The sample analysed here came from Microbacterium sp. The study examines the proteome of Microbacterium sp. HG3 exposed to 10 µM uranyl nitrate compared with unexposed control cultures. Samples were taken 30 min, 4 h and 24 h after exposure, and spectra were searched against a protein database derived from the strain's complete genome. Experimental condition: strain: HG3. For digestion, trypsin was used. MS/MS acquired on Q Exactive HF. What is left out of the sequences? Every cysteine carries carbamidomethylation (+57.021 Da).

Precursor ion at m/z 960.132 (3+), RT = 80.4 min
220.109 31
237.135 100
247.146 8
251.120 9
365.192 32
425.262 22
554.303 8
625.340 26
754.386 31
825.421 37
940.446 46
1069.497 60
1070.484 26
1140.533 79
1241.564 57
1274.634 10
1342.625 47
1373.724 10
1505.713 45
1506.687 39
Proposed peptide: VHQFNKLEMFVYTTAEDAEAEHLR
Chance of being right: 0.99
PTMs: none | Calculated mass: 2877.3756 Da | Matched intensity: 86% | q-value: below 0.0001
Annotated peaks:
220.109 31 unassigned
237.135 100 b2+
247.146 8 int FV
251.120 9 unassigned
365.192 32 b3+
425.262 22 y3+
554.303 8 y4+
625.340 26 y5+
754.386 31 b6+
825.421 37 y7+
940.446 46 y8+
1069.497 60 y9+
1070.484 26 unassigned
1140.533 79 y10+
1241.564 57 y11+
1274.634 10 b10+
1342.625 47 y12+
1373.724 10 b11+
1505.713 45 y13+
1506.687 39 unassigned